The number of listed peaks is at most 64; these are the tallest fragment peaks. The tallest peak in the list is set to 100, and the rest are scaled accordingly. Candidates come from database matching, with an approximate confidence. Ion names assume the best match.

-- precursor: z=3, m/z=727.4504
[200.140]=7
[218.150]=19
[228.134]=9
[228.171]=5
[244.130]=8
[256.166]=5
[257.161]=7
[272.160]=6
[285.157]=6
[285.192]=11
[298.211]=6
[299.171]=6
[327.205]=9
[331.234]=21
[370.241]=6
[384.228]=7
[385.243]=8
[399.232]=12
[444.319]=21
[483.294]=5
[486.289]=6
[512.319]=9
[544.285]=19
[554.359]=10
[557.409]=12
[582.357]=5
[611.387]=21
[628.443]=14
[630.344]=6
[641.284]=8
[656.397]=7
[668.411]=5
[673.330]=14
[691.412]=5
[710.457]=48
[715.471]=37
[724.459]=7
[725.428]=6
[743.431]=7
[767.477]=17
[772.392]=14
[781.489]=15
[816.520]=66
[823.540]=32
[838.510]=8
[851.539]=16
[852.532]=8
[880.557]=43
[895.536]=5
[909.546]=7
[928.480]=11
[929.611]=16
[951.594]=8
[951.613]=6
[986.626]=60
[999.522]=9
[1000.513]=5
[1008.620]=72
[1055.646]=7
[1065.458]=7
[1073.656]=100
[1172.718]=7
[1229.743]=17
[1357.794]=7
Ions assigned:
y2 218.150
y3 331.234
y4 444.319
y6 628.443
y7 715.471
y8 816.520
y9 929.611
y10 986.626
y11 1073.656
y12 1172.718
y13 1229.743
y15 1357.794
b2 285.192
b3 399.232
b4 512.319
b5 611.387
b6 710.457
b7 823.540
b8 880.557
b9 951.594
b10 1008.620
y2-H2O 200.140
y11-H2O 1055.646
internal NI 228.134
internal GVS 244.130
internal GLT 272.160
internal GAGV 285.157
internal ALL 298.211
internal LGAG 299.171
internal NIV 327.205
internal SALL 385.243
Candidate sequences:
- (cam)-VKNIVVLGAGVSGLTSALLLAK 0.60
- VK(cam)NIVVLGAGVSGLTSALLLAK 0.10

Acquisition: The material is from Verticillium dahliae JR2. Sample conditions: strain: JR2; material: mycelium; medium: simulated xylem medium; time: 2 days; extract: GFP pull-down eluate. Protein cleavage by trypsin. The mass spectrometer was Q Exactive HF. These are deconvoluted peaks, so an ion of higher charge, the precursor included, can appear at its 1+ m/z.